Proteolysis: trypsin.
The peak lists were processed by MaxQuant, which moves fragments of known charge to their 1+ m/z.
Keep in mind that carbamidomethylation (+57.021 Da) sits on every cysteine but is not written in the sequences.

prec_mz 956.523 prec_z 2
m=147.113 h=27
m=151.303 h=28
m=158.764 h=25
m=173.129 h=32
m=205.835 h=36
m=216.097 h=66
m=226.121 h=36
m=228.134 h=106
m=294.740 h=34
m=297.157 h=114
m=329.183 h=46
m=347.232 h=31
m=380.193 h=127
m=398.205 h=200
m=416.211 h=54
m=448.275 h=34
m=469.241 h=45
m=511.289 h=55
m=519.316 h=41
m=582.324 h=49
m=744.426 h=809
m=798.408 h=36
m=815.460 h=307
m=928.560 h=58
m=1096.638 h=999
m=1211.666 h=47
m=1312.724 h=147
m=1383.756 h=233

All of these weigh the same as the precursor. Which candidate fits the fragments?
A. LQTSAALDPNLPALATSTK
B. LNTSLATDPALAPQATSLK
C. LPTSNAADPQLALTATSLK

B
b and y ions matched in the spectrum: 1 for A, 14 for B and 4 for C.

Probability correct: 0.99
Fragment matches: 147.113 = y1 | 216.097 = int NT | 226.121 = int PQ | 228.134 = b2 | 297.157 = int APQ | 329.183 = b3 | 347.232 = y3 | 398.205 = b4-H2O | 416.211 = b4 | 448.275 = y4 | 511.289 = b5-H2O | 519.316 = y5 | 582.324 = b6-H2O | 744.426 = y7 | 798.408 = b8-H2O | 815.460 = y8 | 928.560 = y9 | 1096.638 = y11 | 1211.666 = y12 | 1312.724 = y13 | 1383.756 = y14